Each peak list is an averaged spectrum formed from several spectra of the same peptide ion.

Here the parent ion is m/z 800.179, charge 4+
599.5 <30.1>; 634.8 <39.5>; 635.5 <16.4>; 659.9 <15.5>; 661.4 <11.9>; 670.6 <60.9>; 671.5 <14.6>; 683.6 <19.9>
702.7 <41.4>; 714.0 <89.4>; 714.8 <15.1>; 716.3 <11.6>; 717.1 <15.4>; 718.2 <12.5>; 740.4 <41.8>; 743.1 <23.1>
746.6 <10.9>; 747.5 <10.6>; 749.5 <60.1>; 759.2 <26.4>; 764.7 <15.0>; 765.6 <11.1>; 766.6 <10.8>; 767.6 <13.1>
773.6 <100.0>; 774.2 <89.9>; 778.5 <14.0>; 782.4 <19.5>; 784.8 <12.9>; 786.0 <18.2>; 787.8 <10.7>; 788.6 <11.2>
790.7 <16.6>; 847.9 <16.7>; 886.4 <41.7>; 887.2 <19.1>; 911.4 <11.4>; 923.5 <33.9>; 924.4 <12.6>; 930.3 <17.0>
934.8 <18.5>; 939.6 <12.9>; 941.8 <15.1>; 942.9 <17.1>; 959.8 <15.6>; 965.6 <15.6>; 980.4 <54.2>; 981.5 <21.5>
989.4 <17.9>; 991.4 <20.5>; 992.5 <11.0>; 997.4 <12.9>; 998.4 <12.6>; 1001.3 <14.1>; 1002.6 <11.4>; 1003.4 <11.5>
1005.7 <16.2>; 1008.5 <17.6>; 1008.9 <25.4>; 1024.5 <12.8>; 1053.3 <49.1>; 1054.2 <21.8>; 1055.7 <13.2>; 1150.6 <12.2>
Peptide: M[+15.9949]KYPHLVAGALAASAPVIAVAGLGNPDQFFR
ID confidence: 0.99
Modifications: oxidation on M1
Cleavages seen: 10 of 30
Species: Rattus norvegicus
Order taken from the database: M1-L11, P16-A19, V20-A21, N25-R31
Matched peaks: 923.5 is y(7); 980.4 is y(8); 1150.6 is y(10); 886.4 is y(17) 2+; 965.6 is y(19) 2+; 1001.3 is y(20) 2+; 599.5 is b(11) 2+; 634.8 is b(12) 2+; 670.6 is b(13) 2+; 714.0 is b(14) 2+; 749.5 is b(15) 2+; 939.6 is b(19) 2+; 1024.5 is b(21) 2+; 1053.3 is b(22) 2+; 702.7 is b(22) 3+; 740.4 is b(23) 3+ or b(15)-H2O 2+; 924.4 is y(7) M+1; 981.5 is y(8) M+1

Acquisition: This sample is of Rattus norvegicus origin. Spectra were acquired by CID fragmentation. Fragments were measured at unit resolution, so match them within 0.5 m/z.